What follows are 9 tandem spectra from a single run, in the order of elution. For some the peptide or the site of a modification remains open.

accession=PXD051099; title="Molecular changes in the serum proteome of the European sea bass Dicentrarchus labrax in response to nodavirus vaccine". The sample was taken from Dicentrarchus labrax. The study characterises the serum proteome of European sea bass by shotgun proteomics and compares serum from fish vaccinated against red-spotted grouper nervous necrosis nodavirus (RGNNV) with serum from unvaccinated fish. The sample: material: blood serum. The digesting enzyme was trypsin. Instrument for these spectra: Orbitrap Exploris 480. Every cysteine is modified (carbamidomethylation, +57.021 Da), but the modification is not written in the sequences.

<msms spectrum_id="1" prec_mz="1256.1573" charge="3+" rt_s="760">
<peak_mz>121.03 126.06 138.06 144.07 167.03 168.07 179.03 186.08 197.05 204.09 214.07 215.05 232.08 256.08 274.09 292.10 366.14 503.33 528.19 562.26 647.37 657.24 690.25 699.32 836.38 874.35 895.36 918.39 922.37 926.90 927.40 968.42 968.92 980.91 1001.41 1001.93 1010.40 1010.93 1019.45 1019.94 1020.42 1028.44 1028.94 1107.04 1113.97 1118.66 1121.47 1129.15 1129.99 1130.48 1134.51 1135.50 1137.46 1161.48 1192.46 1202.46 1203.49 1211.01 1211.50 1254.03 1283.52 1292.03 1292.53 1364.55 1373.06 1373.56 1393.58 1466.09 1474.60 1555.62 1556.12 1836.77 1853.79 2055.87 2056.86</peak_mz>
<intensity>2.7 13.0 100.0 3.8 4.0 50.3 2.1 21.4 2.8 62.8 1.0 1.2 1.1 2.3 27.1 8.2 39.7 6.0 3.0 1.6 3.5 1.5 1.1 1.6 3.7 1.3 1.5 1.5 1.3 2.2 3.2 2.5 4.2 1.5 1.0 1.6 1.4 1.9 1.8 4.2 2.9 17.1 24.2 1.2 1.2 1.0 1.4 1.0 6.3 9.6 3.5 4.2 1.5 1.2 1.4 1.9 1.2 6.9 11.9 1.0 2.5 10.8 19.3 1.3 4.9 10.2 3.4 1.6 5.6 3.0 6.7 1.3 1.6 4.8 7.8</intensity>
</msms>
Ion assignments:
562.26,y4
699.32,y5 +H
836.38,y6 +H
1134.51,y9 +SPN
1393.58,y12 +SGD
138.06,oxonium HexNAc fragment
144.07,oxonium HexNAc fragment
168.07,oxonium HexNAc-2H2O
186.08,oxonium HexNAc-H2O
204.09,oxonium HexNAc
274.09,oxonium NeuAc-H2O
292.10,oxonium NeuAc
366.14,oxonium HexHexNAc
528.19,oxonium Hex2HexNAc
657.24,oxonium HexHexNAcNeuAc
926.90,Y0 2+
1028.44,Y1 2+
1129.99,Y2 2+
1211.01,Y3 2+
1292.03,Y4 2+
1373.06,Y5 2+
2055.87,Y1
927.40,Y0 2+ iso1
1028.94,Y1 2+ iso1
1130.48,Y2 2+ iso1
1211.50,Y3 2+ iso1
1292.53,Y4 2+ iso1
1373.56,Y5 2+ iso1
2056.86,Y1 iso1
Likeliest peptide: AHN(+1913.68)HSGDSPNHHHDYK
How sure: probable, 90%
Elemental formula: C150H224N34O79
Species: Dicentrarchus labrax
Residues the ladder does not order: A1-H4, S5-D7, S8-N10, H13-K16

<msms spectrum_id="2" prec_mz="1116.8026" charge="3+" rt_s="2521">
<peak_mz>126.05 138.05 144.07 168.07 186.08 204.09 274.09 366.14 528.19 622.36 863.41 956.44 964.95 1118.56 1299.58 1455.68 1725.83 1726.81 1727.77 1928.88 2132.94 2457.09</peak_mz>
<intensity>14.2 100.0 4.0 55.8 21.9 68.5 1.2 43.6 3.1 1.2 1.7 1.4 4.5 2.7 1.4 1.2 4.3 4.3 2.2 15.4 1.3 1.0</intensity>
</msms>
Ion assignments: no assignments
Likeliest peptide: no confident match

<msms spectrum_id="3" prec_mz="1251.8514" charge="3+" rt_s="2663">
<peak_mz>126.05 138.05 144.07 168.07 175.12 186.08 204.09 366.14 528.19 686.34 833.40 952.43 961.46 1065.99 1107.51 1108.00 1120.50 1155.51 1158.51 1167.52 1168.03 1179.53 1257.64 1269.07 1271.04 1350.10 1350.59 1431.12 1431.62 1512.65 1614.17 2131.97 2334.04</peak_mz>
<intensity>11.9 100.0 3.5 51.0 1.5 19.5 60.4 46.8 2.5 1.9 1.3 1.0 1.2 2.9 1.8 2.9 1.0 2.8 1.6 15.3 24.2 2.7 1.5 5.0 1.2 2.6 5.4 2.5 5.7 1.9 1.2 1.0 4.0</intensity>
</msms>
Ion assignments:
175.12,y1 +R
952.43,y8
686.34,b6
833.40,b7 +F
961.46,b8 +Q
1179.53,b10 +SM
138.05,oxonium HexNAc fragment
144.07,oxonium HexNAc fragment
168.07,oxonium HexNAc-2H2O
186.08,oxonium HexNAc-H2O
204.09,oxonium HexNAc
366.14,oxonium HexHexNAc
528.19,oxonium Hex2HexNAc
1065.99,Y0 2+
1167.52,Y1 2+
1269.07,Y2 2+
1350.10,Y3 2+
1431.12,Y4 2+
2334.04,Y1
1168.03,Y1 2+ iso1
1350.59,Y3 2+ iso1
1431.62,Y4 2+ iso1
Likeliest peptide: AVEEKEFQSMPN(+1622.58)CTSAFR
How sure: probable, 90%
Elemental formula: C152H241N29O76S2
Residues the ladder does not order: A1-E6, S9-M10, P11-F17

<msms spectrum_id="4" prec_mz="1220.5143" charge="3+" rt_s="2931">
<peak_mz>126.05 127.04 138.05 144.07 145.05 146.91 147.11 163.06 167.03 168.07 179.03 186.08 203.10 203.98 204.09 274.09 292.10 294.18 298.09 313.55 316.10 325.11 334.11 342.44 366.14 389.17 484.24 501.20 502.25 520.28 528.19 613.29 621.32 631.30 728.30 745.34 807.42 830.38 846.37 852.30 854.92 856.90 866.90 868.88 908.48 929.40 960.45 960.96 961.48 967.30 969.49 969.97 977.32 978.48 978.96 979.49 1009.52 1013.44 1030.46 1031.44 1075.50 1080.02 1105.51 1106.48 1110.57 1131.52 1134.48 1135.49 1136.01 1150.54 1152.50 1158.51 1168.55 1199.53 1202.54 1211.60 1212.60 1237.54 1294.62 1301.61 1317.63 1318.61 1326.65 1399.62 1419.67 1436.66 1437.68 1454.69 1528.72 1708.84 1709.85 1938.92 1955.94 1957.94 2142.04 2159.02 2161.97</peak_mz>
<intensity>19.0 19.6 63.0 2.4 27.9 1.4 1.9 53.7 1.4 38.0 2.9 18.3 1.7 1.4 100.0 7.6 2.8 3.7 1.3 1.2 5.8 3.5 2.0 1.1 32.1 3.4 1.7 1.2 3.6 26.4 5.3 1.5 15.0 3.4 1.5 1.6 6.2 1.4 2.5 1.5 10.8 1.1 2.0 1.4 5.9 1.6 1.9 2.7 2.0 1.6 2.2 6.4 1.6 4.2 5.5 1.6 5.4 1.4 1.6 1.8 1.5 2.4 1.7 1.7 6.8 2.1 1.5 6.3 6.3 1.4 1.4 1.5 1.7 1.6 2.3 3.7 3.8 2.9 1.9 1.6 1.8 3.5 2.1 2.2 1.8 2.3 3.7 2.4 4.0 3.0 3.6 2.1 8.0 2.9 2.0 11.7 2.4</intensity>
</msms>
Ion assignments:
147.11,y1 +K
294.18,y2 +F
520.28,y4 +PE
621.32,y5 +T
807.42,y7 +SV
908.48,y8 +T
1009.52,y9 +T
1110.57,y10 +T
1211.60,y11 +T
1454.69,y13 +EN
203.10,b2 +TT
389.17,b4 +AD
502.25,b5 +L
631.30,b6 +E
745.34,b7 +N
846.37,b8 +T
1436.66,b14
1437.68,y13-NH3
484.24,b5-H2O
613.29,b6-H2O
728.30,b7-NH3
1030.46,b10-H2O
1031.44,b10-NH3
1131.52,b11-H2O
1317.63,b13-H2O
1318.61,b13-NH3
1419.67,b14-NH3
138.05,oxonium HexNAc fragment
144.07,oxonium HexNAc fragment
168.07,oxonium HexNAc-2H2O
186.08,oxonium HexNAc-H2O
204.09,oxonium HexNAc
366.14,oxonium HexHexNAc
528.19,oxonium Hex2HexNAc
978.48,Y0 2+
1080.02,Y1 2+
1955.94,Y0
2159.02,Y1
1212.60,y11 iso1
Likeliest peptide: TTADLENTTTTSVTPEFK, glycosylated (about 1703 Da of glycan, composition uncertain), taking the precursor as the M+1 isotope peak
How sure: probable, 90%

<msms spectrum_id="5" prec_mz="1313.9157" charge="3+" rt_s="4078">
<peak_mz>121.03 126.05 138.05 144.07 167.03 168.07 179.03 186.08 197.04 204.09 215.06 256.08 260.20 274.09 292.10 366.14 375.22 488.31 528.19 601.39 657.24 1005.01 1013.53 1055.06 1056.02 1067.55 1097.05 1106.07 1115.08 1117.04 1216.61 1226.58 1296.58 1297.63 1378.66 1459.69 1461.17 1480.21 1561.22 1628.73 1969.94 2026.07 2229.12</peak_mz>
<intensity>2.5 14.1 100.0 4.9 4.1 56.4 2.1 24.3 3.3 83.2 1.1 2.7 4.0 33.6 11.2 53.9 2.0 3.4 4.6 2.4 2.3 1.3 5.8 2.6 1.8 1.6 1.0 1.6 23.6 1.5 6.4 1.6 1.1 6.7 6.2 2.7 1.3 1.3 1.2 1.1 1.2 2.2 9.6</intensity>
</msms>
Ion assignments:
260.20,y2 +IK
375.22,y3 +D
488.31,y4 +L
601.39,y5 +I
138.05,oxonium HexNAc fragment
144.07,oxonium HexNAc fragment
168.07,oxonium HexNAc-2H2O
186.08,oxonium HexNAc-H2O
204.09,oxonium HexNAc
274.09,oxonium NeuAc-H2O
292.10,oxonium NeuAc
366.14,oxonium HexHexNAc
528.19,oxonium Hex2HexNAc
657.24,oxonium HexHexNAcNeuAc
1013.53,Y0 2+
1115.08,Y1 2+
1216.61,Y2 2+
1297.63,Y3 2+
1378.66,Y4 2+
1459.69,Y5 2+
2026.07,Y0
2229.12,Y1
Likeliest peptide: SLYSGKEN(+1913.68)TTNMVILDIK
How sure: probable, 90%
Elemental formula: C161H267N27O83S
Species: Dicentrarchus labrax
Residues the ladder does not order: S1-V13, I17-K18

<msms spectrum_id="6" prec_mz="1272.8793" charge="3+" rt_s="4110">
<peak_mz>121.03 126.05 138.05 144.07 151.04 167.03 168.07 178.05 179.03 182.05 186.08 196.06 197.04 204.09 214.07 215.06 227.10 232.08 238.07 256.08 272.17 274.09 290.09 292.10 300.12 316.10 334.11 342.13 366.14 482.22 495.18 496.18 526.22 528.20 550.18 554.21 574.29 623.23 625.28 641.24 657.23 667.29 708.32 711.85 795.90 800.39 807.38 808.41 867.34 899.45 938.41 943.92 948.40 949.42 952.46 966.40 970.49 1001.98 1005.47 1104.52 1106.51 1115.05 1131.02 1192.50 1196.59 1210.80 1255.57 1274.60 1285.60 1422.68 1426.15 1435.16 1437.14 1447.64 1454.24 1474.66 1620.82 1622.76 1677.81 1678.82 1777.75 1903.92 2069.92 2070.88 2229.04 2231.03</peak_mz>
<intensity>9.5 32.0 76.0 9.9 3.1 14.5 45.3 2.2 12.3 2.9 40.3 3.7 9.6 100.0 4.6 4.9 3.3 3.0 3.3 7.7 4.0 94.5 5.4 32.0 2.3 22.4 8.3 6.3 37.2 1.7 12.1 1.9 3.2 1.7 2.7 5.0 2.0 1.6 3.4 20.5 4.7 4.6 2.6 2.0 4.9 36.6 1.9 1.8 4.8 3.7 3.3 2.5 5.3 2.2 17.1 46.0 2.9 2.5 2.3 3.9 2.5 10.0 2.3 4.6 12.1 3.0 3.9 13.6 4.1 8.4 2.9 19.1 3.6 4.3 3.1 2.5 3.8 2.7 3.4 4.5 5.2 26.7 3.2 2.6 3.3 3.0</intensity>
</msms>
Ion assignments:
272.17,y2 +PR
574.29,y5 +STN
800.39,y7 +PE
899.45,y8 +V
970.49,y9 +A
1196.59,y11 +PE
1422.68,y13 +PE
711.85,y13 2+
1677.81,y16 +GPT
1903.92,y18 +PE
952.46,y18 2+
1001.98,y19 2+ +V
2229.04,y21 +PE
1115.05,y21 2+
1285.60,y24 2+ +PED
300.12,b3 +SPD
526.22,b5 +PE
641.24,b6 +D
867.34,b8 +PE
966.40,b9 +V
1192.50,b11 +PE
1447.64,b14 +GPT
2069.92,b20
1106.51,y21-NH3 2+
623.23,b6-H2O
948.40,b9-H2O
938.41,a9
138.05,oxonium HexNAc fragment
144.07,oxonium HexNAc fragment
168.07,oxonium HexNAc-2H2O
186.08,oxonium HexNAc-H2O
204.09,oxonium HexNAc
274.09,oxonium NeuAc-H2O
292.10,oxonium NeuAc
366.14,oxonium HexHexNAc
657.23,oxonium HexHexNAcNeuAc
1435.16,Y0 2+
227.10,int(PE)
342.13,int(DPE)
554.21,int(PDPED)
667.29,int(PEDPEV)
1678.82,y16 iso1
Likeliest peptide: SPDPEDPEVPEGPTPEPEAVPESTNPR plus O-linked sugar of composition HexNAc1Hex1NeuAc2 (+947.323 Da), site not determined
How sure: probable, 90%

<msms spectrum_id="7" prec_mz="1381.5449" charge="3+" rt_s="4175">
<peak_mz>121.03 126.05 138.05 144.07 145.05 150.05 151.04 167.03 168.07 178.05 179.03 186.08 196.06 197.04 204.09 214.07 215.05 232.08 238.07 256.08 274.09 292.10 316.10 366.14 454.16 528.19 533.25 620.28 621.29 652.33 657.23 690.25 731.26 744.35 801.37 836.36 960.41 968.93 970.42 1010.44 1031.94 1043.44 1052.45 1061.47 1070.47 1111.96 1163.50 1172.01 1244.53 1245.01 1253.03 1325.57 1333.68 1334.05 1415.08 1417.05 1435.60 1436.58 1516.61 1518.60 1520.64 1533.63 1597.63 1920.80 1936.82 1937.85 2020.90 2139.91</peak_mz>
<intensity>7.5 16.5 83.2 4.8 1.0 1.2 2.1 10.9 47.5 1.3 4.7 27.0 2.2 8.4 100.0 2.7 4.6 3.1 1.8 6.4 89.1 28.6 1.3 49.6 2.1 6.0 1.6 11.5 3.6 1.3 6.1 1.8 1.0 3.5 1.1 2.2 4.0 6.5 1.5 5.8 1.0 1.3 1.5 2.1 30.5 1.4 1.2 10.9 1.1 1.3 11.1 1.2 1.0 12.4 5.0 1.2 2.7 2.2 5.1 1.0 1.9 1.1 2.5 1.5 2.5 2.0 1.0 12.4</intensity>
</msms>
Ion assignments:
533.25,y4
620.28,y5 +S
836.36,y7 +TD
744.35,b6
801.37,b7 +G
138.05,oxonium HexNAc fragment
144.07,oxonium HexNAc fragment
168.07,oxonium HexNAc-2H2O
186.08,oxonium HexNAc-H2O
204.09,oxonium HexNAc
274.09,oxonium NeuAc-H2O
292.10,oxonium NeuAc
366.14,oxonium HexHexNAc
528.19,oxonium Hex2HexNAc
657.23,oxonium HexHexNAcNeuAc
968.93,Y0 2+
1070.47,Y1 2+
1172.01,Y2 2+
1253.03,Y3 2+
1334.05,Y4 2+
1415.08,Y5 2+
2139.91,Y1
Likeliest peptide: SIFCVHGN(+2204.77)WTDSPTCR via the M+1 peak
How sure: probable, 90%
Elemental formula: C166H257N31O87S2
Species: Dicentrarchus labrax
Residues the ladder does not order: S1-H6, N8-W9, T10-D11, P13-R16

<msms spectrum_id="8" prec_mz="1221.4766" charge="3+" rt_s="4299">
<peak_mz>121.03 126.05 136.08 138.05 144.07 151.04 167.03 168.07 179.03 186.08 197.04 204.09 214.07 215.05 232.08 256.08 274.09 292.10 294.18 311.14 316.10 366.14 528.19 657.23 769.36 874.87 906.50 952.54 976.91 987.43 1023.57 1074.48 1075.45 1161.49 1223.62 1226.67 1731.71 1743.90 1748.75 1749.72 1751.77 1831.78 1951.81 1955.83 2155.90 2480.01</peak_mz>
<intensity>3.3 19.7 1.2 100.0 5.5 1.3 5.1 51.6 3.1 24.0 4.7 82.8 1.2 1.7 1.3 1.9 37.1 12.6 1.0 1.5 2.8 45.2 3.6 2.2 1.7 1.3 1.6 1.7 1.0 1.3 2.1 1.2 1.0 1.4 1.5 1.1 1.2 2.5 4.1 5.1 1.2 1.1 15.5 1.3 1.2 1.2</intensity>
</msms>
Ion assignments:
294.18,y2 +FK
769.36,y6
987.43,y8 +SM
1074.48,y9 +S
1161.49,y10 +S
311.14,b2 +YF
138.05,oxonium HexNAc fragment
144.07,oxonium HexNAc fragment
168.07,oxonium HexNAc-2H2O
186.08,oxonium HexNAc-H2O
204.09,oxonium HexNAc
274.09,oxonium NeuAc-H2O
292.10,oxonium NeuAc
366.14,oxonium HexHexNAc
528.19,oxonium Hex2HexNAc
657.23,oxonium HexHexNAcNeuAc
874.87,Y0 2+
1748.75,Y0
1951.81,Y1
136.08,imm. Y
Likeliest peptide: YFYN(+1913.68)SSSMSCEVFK
How sure: probable, 90%
Elemental formula: C151H228N22O78S2
Species: Dicentrarchus labrax
Residues the ladder does not order: Y1-F2, Y3-N4, S7-M8, S9-V12, F13-K14

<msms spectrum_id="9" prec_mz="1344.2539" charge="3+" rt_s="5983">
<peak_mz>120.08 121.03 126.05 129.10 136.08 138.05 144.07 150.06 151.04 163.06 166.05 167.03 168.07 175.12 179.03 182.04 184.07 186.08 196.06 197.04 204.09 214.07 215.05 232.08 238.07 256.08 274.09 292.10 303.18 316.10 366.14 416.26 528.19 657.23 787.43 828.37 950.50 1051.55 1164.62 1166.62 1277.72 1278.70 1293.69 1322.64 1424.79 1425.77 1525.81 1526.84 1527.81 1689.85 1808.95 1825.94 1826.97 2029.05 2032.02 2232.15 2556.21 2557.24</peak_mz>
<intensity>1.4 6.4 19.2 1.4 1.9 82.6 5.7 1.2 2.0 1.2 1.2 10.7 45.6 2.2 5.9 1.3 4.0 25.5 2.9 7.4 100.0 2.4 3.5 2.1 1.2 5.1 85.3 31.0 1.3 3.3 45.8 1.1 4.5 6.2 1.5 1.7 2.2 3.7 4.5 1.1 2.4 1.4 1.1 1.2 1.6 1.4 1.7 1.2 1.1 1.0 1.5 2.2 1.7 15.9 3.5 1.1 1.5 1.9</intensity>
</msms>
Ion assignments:
175.12,y1 +R
303.18,y2 +Q
416.26,y3 +L
787.43,y6 +EEL
950.50,y7 +Y
1051.55,y8 +T
1164.62,y9 +L
1277.72,y10 +I
1424.79,y11 +F
1525.81,y12 +T
184.07,b2-H2O
138.05,oxonium HexNAc fragment
144.07,oxonium HexNAc fragment
168.07,oxonium HexNAc-2H2O
186.08,oxonium HexNAc-H2O
204.09,oxonium HexNAc
274.09,oxonium NeuAc-H2O
292.10,oxonium NeuAc
366.14,oxonium HexHexNAc
528.19,oxonium Hex2HexNAc
657.23,oxonium HexHexNAcNeuAc
1825.94,Y0
2029.05,Y1
2232.15,Y2
2556.21,Y4
120.08,imm. F
136.08,imm. Y
Likeliest peptide: SN(+2204.77)VTFILTYEELLQR
How sure: probable, 90%
Elemental formula: C167H268N26O87
Residues the ladder does not order: S1-V3, E10-L12